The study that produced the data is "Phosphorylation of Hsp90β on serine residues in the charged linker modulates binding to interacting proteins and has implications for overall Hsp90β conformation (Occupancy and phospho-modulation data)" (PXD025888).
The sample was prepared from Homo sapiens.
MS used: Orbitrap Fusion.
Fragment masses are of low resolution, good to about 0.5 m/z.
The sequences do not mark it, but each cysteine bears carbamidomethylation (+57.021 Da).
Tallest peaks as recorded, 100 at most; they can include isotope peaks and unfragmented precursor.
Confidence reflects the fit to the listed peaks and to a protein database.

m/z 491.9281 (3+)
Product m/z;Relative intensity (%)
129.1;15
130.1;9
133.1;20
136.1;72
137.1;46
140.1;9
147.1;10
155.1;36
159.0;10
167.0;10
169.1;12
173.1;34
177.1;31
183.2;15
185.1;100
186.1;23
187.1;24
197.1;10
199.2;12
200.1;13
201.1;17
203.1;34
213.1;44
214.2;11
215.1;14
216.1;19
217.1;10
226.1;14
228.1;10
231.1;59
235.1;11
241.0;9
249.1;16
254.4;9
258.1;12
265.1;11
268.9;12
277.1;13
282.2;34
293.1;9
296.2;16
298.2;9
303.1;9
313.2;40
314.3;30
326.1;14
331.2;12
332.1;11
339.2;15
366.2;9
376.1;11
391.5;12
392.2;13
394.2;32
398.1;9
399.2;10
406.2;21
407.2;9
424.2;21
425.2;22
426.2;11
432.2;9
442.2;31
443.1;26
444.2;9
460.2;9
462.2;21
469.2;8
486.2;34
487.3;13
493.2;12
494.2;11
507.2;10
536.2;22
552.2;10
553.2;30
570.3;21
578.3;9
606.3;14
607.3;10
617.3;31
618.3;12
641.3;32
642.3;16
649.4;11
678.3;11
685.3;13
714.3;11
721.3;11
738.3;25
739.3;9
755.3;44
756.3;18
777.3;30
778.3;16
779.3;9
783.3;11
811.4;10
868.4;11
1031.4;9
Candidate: VITEYLNAQESAK[Label:13C(6)15N(2)] (confidence 0.99)
Elemental formula: C58[13C]6H104N14[15N]2O23
Calculated mass: 1472.7602 Da
Precursor mass error: +1.5 ppm
Share of listed intensity explained: 33%
Protein's organism: Homo sapiens
Observed mass: 1472.762 Da
Residues the ladder does not order: V1-I2, T3-E4
Labelled peaks: 136.1 is immonium Y; 155.1 is y1; 185.1 is a2; 213.1 is b2; 226.1 is y2; 296.2 is b3-H2O or y3-NH3; 313.2 is y3; 424.2 is y4-H2O; 425.2 is b4-H2O or y4-NH3; 442.2 is y4; 486.2 is precursor-H2O^3; 553.2 is y5-NH3; 570.3 is y5; 606.3 is b5; 641.3 is y6; 642.3 is y6 M+1; 755.3 is y7; 756.3 is y7 M+1; 868.4 is y8; 1031.4 is y9